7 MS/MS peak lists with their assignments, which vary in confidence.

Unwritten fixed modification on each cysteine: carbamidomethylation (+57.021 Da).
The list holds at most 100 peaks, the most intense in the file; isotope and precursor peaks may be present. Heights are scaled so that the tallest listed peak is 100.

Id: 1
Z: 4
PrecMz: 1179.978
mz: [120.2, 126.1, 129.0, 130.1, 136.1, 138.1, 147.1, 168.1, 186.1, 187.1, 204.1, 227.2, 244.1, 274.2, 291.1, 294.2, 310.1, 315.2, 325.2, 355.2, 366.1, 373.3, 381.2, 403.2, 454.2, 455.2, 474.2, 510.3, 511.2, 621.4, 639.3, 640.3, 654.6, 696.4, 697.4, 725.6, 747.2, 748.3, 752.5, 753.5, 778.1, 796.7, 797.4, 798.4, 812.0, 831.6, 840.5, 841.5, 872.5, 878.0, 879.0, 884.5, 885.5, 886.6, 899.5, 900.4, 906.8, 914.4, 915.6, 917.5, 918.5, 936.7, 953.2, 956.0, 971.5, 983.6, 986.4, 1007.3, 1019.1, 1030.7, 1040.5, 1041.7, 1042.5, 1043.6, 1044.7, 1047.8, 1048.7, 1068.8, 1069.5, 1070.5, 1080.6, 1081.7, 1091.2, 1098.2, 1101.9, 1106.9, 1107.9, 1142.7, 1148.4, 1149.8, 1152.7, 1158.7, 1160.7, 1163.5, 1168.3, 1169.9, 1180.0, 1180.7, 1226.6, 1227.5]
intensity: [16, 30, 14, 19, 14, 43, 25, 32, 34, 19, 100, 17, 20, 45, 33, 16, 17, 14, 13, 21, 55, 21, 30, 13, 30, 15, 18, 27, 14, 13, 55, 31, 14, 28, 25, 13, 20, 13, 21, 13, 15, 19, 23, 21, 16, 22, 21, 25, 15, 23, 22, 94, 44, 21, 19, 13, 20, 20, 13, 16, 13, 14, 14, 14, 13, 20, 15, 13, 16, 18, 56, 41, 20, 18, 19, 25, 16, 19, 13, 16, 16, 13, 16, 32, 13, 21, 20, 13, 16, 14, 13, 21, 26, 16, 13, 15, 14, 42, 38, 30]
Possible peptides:
#1 DKETGTDGILAGSQEHDPGQGSS(+79.97)S(+79.97)PEQAGS(+79.97)PTEGEGVSTWESFK, about even
#2 DKETGTDGILAGSQEHDPGQGS(+79.97)SS(+79.97)PEQAGS(+79.97)PTEGEGVSTWESFK, less likely
#3 DKETGTDGILAGSQEHDPGQGS(+79.97)S(+79.97)SPEQAGS(+79.97)PTEGEGVSTWESFK, less likely
Fragment annotation under the best match: 884.5 y7, 1040.5 y9, 885.5 y7 13C, 1041.7 y9 13C, 1226.6 y11, 381.2 y3, 1227.5 y11 13C, 696.4 y5, 510.3 y4, 147.1 y1, 878.0 b17^2+, 797.4 y6, 373.3 b3, 355.2 b3-18, 1158.7 b12, 983.6 y8, 244.1 b2, 899.5 b9-18, 474.2 b4, 227.2 b2-17, 1091.2 b22^2+, 120.2 Imm-F, 294.2 y2, 917.5 b9, 1019.1 b20^2+

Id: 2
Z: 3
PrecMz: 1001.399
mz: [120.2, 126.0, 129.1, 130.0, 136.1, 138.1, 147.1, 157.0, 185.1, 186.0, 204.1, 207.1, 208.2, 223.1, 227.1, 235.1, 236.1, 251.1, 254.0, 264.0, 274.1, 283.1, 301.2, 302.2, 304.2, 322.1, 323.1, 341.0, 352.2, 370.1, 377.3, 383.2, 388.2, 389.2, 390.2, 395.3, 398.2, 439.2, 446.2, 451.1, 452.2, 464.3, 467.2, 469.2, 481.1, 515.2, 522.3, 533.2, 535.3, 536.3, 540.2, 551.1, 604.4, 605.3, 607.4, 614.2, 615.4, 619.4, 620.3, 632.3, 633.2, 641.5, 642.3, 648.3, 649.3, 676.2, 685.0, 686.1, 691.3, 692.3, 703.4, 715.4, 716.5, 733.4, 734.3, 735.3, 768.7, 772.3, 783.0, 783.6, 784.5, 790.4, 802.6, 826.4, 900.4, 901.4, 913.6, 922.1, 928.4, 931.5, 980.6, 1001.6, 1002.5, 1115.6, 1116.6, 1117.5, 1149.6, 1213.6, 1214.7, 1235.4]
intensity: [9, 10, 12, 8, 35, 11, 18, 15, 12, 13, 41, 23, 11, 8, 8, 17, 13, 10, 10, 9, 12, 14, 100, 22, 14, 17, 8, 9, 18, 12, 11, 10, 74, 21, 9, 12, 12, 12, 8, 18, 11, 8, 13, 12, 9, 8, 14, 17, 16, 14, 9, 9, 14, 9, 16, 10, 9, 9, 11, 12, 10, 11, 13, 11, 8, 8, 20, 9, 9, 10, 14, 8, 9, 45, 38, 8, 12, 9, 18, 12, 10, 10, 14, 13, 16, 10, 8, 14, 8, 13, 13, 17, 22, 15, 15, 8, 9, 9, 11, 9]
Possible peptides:
#1 AYSYFASSS(+79.97)PPLSPS(+79.97)SPSESPTFS(+79.97)PGK, about even
#2 AYSYFASSSPPLS(+79.97)PS(+79.97)SPSESPTFS(+79.97)PGK, less likely
#3 AYSYFASSSPPLSPS(+79.97)S(+79.97)PSESPTFS(+79.97)PGK, less likely
#4 AYSYFASS(+79.97)SPPLSPS(+79.97)SPSESPTFS(+79.97)PGK, less likely
Fragment annotation under the best match: 301.2 y3, 204.1 y2, 136.1 Imm-Y, 207.1 a2, 783.0 y14^2+, 147.1 y1, 322.1 b3, 235.1 b2, 607.4 y11^2+, 900.4 y8, 1115.6 y11-98, 283.1 y3-18, 826.4 y15^2+, 931.5 y17^2+ or y9-98, 467.2 b4-18, 129.1 y1-18, 632.3 b5, 790.4 b7, 901.4 y8 13C, 772.3 b7-18, 120.2 Imm-F, 1213.6 y11, 515.2 y9^2+, 715.4 y7-98

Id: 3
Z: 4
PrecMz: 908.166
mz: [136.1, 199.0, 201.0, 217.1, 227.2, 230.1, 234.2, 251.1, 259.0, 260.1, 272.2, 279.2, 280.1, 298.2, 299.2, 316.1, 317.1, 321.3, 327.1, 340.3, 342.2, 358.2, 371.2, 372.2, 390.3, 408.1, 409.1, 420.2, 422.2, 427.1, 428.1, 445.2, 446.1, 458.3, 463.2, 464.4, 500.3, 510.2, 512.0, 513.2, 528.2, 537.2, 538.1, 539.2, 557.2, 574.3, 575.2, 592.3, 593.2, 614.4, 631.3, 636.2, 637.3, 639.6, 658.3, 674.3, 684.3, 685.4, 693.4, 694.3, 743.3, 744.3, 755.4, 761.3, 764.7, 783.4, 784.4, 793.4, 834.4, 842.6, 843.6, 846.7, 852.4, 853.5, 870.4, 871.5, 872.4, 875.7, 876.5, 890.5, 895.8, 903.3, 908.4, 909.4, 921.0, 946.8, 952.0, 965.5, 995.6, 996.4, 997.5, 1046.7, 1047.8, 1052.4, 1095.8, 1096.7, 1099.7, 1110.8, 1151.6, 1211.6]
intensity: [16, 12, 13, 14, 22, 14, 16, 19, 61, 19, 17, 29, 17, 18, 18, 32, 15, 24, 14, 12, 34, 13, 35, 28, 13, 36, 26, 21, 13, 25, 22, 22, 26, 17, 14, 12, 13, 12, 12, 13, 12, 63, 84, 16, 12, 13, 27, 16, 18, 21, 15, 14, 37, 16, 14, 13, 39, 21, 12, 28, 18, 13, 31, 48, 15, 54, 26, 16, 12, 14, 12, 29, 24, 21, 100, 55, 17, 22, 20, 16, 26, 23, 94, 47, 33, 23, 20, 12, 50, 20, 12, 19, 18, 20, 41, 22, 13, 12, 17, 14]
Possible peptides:
#1 DRWPEVSPEDTQSLSLSEES(+79.97)PSKETSLDVSSK, about even
#2 DRWPEVSPEDTQSLSLS(+79.97)EESPSKETSLDVSSK, less likely
Fragment annotation under the best match: 870.4 b7, 537.2 b4-18, 871.5 b7 13C, 783.4 b6, 995.6 y18^2+, 1095.8 y20^2+, 684.3 b5, 921.0 b16^2+ or y25^3+, 784.4 b6 13C, 321.3 y3, 852.4 b7-18 or y15^2+, 685.4 b5 13C, 420.2 y4, 952.0 y17^2+, 272.2 b2, 458.3 b3, 234.2 y2, 1211.6 b10, 965.5 y9

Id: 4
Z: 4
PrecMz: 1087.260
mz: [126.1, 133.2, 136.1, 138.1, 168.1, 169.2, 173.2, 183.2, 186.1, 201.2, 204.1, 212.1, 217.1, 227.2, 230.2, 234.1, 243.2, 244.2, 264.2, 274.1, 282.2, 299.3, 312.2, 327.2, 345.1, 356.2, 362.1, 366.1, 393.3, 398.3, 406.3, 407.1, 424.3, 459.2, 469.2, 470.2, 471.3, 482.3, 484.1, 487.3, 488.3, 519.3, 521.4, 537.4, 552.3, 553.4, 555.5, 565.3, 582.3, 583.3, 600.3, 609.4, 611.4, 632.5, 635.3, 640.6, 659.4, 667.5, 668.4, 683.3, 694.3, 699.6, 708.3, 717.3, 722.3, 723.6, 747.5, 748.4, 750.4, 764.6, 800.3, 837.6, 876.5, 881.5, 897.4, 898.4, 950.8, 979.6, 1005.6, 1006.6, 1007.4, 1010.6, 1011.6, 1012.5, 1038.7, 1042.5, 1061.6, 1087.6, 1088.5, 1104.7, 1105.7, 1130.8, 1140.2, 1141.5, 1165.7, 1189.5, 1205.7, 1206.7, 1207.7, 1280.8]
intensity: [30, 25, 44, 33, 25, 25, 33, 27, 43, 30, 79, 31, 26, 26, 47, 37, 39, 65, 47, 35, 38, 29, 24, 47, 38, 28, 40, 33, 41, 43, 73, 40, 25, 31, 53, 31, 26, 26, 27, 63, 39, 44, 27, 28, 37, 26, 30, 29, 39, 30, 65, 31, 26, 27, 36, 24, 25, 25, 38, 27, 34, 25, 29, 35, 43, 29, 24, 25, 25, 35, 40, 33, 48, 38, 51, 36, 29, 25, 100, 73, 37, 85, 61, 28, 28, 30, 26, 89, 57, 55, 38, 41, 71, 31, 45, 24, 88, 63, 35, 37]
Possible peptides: unknown

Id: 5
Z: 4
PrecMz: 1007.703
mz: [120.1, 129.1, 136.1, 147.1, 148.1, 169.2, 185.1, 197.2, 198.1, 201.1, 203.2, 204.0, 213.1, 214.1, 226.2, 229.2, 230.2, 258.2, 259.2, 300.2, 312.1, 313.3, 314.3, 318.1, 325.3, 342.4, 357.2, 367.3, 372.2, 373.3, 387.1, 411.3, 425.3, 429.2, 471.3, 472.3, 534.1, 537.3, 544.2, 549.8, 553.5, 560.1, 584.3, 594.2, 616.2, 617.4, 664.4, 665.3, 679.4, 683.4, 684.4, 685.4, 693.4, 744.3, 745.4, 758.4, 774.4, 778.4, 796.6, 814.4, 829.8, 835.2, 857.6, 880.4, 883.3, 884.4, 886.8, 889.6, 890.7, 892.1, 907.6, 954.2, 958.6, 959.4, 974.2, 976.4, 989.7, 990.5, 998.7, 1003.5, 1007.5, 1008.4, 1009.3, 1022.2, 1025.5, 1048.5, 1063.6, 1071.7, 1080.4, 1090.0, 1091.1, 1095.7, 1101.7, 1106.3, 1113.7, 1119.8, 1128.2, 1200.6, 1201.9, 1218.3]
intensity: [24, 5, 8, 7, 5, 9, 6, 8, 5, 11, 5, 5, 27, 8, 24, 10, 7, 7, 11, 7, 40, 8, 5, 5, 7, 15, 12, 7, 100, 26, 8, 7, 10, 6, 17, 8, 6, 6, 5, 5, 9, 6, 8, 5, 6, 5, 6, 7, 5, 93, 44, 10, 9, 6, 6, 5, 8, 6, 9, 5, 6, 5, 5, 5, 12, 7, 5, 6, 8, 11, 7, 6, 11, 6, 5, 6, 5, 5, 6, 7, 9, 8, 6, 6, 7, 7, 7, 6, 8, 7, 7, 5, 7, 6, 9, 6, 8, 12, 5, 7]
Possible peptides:
#1 VEQPVPDHSELVEDSS(+79.97)PDSEPVDLFSDDSIPDVPQK, about even
#2 VEQPVPDHS(+79.97)ELVEDSSPDSEPVDLFSDDSIPDVPQK, less likely
#3 VEQPVPDHSELVEDS(+79.97)SPDSEPVDLFSDDSIPDVPQK, less likely
#4 VEQPVPDHSELVEDSSPDS(+79.97)EPVDLFSDDSIPDVPQK, less likely
Fragment annotation under the best match: 372.2 y3, 683.4 y6, 684.4 y6 13C, 373.3 y3 13C, 120.1 Imm-F, 471.3 y4, 342.4 y6^2+, 357.2 b3, 1200.6 y11, 883.3 y8, 201.1 a2, 229.2 b2, 796.6 y7, 1113.7 y10, 553.5 b5, 147.1 y1, 998.7 y9

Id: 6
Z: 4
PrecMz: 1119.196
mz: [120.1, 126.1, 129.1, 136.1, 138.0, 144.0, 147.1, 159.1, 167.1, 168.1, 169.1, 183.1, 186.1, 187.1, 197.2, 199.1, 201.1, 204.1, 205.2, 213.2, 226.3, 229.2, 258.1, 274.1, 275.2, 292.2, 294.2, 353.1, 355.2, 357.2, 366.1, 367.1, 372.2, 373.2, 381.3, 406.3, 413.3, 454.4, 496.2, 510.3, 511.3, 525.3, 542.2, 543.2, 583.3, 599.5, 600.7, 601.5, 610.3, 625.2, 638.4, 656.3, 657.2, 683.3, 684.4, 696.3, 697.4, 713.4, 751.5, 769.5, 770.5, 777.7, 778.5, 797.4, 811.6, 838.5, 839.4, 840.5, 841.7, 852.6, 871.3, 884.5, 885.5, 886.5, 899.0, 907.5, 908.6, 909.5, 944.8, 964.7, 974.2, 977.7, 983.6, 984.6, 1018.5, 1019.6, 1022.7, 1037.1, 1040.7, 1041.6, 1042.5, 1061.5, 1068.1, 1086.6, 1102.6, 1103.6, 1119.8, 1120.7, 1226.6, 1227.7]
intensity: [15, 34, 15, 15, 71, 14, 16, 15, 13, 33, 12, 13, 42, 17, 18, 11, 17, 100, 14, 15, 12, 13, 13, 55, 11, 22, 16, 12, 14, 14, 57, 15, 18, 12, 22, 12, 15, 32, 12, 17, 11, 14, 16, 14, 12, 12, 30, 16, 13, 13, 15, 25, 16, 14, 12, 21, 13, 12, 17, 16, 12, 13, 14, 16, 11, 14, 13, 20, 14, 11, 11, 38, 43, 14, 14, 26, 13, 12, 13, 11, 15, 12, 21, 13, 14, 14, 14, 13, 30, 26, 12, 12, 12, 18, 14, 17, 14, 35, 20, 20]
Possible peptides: not identified

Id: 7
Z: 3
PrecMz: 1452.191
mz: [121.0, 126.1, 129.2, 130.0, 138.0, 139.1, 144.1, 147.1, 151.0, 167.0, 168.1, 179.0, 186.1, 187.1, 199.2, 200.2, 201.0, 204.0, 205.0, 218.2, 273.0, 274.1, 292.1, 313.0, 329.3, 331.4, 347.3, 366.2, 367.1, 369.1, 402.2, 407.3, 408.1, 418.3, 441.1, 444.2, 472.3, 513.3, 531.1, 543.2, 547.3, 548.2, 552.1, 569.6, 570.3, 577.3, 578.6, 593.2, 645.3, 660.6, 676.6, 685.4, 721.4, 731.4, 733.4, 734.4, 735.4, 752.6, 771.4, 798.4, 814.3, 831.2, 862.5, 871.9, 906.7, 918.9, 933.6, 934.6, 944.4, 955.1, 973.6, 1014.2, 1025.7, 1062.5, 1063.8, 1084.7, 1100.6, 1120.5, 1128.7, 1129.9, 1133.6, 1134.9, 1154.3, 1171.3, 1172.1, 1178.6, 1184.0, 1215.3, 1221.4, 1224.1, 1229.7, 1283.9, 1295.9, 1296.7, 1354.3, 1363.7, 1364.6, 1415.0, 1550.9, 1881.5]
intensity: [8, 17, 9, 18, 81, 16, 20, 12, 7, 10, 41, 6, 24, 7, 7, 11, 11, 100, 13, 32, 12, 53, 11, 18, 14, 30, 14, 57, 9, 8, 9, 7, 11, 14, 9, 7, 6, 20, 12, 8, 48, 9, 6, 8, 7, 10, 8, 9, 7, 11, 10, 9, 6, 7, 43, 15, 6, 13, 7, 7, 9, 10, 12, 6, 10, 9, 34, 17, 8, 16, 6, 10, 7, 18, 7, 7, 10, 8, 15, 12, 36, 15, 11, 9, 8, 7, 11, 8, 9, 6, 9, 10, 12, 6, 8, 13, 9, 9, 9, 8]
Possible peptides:
#1 SDQAEEGGS(+79.97)EKEGS(+79.97)S(+79.97)EKEEGEQEEGETEAEAEGEEAEAK, more likely than not
#2 SDQAEEGGS(+79.97)EKEGS(+79.97)SEKEEGEQEEGET(+79.97)EAEAEGEEAEAK, less likely
#3 SDQAEEGGS(+79.97)EKEGSS(+79.97)EKEEGEQEEGET(+79.97)EAEAEGEEAEAK, less likely
Fragment annotation under the best match: 274.1 y5^2+, 547.3 y5, 733.4 y7, 1133.6 y11, 933.6 y9, 218.2 y2, 513.3 b5-18, 1062.5 y10, 934.6 y9 13C, 955.1 b25^3+, 734.4 y7 13C, 418.3 y4, 347.3 y3, 329.3 y3-18, 1363.7 y13, 147.1 y1, 862.5 y8, 200.2 y2-18, 129.2 y1-18, 548.2 y5 13C, 402.2 b4, 1364.6 y13 13C

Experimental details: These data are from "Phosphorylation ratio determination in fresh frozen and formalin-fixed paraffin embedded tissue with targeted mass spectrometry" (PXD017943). The sample was sourced from Homo sapiens. The experiment used Orbitrap Fusion Lumos as its mass spectrometer. Fragment tolerance: 0.5 m/z.